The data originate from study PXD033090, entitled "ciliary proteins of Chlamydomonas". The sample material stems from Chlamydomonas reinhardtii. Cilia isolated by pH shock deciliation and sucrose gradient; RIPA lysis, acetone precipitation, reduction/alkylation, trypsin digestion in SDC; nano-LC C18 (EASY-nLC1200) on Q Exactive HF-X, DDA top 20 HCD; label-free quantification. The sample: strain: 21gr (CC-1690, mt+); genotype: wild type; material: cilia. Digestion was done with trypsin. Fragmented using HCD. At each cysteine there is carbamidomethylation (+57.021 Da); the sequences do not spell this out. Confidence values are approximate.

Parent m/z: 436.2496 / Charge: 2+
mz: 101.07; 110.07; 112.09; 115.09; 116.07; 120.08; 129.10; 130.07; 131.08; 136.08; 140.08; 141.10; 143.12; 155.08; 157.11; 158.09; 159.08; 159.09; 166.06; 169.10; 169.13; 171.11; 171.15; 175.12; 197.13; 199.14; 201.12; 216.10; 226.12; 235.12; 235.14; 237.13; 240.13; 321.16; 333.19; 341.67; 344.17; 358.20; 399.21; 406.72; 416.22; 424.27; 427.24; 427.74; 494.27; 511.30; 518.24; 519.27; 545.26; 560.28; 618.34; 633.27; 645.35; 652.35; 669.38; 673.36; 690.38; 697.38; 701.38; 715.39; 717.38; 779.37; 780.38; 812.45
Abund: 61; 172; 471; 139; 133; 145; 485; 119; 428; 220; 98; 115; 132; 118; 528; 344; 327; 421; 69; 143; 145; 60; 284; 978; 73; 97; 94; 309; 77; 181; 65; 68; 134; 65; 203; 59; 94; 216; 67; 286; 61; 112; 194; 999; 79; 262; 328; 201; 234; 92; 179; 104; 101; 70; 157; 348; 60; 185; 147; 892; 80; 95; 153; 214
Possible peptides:
1. RPVASWR - near certain, 99%
Modifications: none
Error: +2.6 ppm
Matched intensity: 47%
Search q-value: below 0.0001
From protein: Uncharacterized protein (CHLRE_01g017650v5, A0A2K3E5X9)
Location: 9-15
Taxon: Chlamydomonas reinhardtii
Neutral mass: 870.485 Da
Stretches of unproven order: none
Peak annotations:
immonium R-NH3: 112.09
y1-H2O: 157.11
y1-NH3: 158.09
immonium W: 159.09
y1: 175.12
b2-NH3: 237.13
y2-NH3: 344.17
y6^2: 358.20
b4: 424.27
precursor-H2O^2: 427.24
precursor-NH3^2: 427.74
b5-NH3: 494.27
b5: 511.30
y4: 519.27
y5: 618.34
a6: 669.38
b6: 697.38
y6: 715.39